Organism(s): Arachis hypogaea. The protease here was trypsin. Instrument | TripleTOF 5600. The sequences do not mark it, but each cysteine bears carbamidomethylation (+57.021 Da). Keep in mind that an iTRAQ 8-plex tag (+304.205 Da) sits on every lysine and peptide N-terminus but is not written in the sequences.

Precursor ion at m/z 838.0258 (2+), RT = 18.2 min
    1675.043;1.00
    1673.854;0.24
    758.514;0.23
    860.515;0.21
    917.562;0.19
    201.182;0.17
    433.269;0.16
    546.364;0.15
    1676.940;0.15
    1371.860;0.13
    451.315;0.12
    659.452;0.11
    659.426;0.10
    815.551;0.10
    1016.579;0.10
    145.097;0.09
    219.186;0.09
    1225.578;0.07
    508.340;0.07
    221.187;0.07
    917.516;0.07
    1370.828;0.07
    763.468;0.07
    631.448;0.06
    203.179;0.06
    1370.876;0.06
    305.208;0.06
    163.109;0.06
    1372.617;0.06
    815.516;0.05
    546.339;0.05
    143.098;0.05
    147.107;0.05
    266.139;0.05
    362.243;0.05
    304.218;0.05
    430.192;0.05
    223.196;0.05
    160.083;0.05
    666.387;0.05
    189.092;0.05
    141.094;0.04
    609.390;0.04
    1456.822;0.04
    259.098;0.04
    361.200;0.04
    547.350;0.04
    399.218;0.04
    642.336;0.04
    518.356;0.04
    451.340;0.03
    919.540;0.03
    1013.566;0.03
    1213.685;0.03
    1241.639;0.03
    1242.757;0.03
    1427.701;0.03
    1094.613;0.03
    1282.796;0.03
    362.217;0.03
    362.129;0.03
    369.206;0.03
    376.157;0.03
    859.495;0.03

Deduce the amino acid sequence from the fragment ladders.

At charge 2+, a precursor m/z of 838.0258 gives a neutral mass of 1674.037 Da.

y series read C-terminus first; origin at water plus a proton (19.018):
y1 451.315: +432.297 = K(+304.21)
y2 508.340: +57.025 = G
y3 609.390: +101.050 = T
y5 763.468: +154.078 = a gap, perhaps G + P
y6 860.515: +97.047 = P
y ion 1242.757: +382.242 = a gap, left open
From the final y ion to the full peptide (MH+): 432.29 = a gap, left open

The b series goes from the N-terminus, and its starting value is a proton (1.007):
b ion 433.269: +432.262 = a gap, perhaps Q, or A + G, after taking off the terminal +304.21
b ion 546.364: +113.095 = L/I
b ion 659.452: +113.088 = L/I
b ion 758.514: +99.062 = V
b ion 815.516: +57.002 = G

The steps fix <432.262>LLVGP<154.078>TGK, where a mass stands for residues that they leave open. Read L as L or I.

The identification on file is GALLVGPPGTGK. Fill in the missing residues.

The gap of 432.262 is (+304.21)-GA, calculated 432.264.
The gap of 154.078 is PG, calculated 154.074.
Whole peptide: calculated 1674.029 Da, measured 1674.037.

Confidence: firm
Explained peaks:
b2 433.269
y1 451.315
y2 508.340
a3 518.356
b3 546.364
y3 609.390
a4 631.448
b4 659.452
b5 758.514
y5 763.468
b6 815.516
y6 860.515
y10 1242.757
p 1675.043